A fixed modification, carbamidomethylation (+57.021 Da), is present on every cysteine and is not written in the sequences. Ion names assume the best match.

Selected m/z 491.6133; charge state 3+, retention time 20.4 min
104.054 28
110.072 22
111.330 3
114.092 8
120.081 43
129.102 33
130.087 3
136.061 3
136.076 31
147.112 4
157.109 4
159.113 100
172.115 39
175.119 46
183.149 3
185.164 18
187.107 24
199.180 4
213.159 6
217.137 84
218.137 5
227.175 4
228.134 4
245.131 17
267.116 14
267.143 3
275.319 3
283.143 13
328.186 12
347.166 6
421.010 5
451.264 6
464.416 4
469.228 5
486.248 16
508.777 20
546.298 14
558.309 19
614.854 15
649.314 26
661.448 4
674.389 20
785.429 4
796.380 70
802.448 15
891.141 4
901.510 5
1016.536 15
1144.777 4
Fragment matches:
y1: 175.119
y3: 347.166
y5: 546.298
y6: 674.389
y7: 802.448
y8: 901.510
y8++: 451.264
y9: 1016.536
y9++: 508.777
y10++: 558.309
y11++: 614.854
b2: 245.131
y1-H2O: 157.109
y7-NH3: 785.429
a2: 217.137
internal IVD: 328.186
M immonium: 104.054
Proposed peptide: MIIVDVQKAKGDR - 0.99
PTMs: none; Molecular formula: C63H113N19O19S; Error: -0.0 ppm; Backbone bonds with an ion: 9 of 12; Organism: Salmo salar; Measured neutral mass: 1471.818 Da; Order taken from the database: M1-I2, A9-K10, G11-D12

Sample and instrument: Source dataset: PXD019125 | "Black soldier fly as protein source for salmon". Sample: Salmo salar. Sample conditions: material: skin mucus; time: 7 weeks of feeding. The protein sample was treated with trypsin for digestion. Run on Q Exactive, fragmented with HCD.